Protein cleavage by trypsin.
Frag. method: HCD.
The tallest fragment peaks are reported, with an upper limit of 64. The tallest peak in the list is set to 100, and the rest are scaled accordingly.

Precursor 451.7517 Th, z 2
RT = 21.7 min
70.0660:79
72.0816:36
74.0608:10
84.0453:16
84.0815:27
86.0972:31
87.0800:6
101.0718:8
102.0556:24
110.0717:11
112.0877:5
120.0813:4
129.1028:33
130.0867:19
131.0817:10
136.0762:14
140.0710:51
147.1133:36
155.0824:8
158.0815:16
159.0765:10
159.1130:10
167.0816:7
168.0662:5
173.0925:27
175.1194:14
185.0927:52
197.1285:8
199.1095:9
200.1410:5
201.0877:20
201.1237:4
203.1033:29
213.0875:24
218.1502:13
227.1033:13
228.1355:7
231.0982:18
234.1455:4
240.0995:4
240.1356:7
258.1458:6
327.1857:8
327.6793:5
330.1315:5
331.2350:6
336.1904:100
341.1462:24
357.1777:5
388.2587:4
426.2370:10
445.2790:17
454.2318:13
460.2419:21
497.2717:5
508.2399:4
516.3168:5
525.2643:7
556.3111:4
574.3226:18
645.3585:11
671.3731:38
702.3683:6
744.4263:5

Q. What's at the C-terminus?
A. Lysine, symbol K.

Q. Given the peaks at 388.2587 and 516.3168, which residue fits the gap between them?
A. The gap equals 128.0581 and corresponds to glutamine (Q), which has a residue mass of 128.0586.

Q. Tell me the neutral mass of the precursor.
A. Taking the proton mass 1.00728 off the m/z and then multiplying by 2 gives 901.489 Da.

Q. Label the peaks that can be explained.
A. y1+ (147.1133), y3+ (388.2587), y4+ (516.3168), y5+ (645.3585), y6+ (744.4263), b2+ (159.0765), b3+ (258.1458), y1-H2O+ (129.1028), y1-NH3+ (130.0867), b3-H2O+ (240.1356), a2+ (131.0817), Imm-V (72.0816), Imm-E-H2O (84.0453), Imm-K-NH3 (84.0815), Imm-L/I (86.0972), Imm-Q (101.0718), Imm-E (102.0556)

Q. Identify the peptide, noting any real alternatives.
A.
  ASVEQLQK - 98%

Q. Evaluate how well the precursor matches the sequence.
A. The calculated m/z comes out at 451.7507, for an error of +2.2 ppm.

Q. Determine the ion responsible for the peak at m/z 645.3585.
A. m/z 645.3585 is y5+: the last 5 residues (EQLQK), charge 1+.

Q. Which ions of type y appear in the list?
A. y1, y3, y4, y5 and y6.

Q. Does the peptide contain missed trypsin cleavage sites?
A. Missed cleavages: none.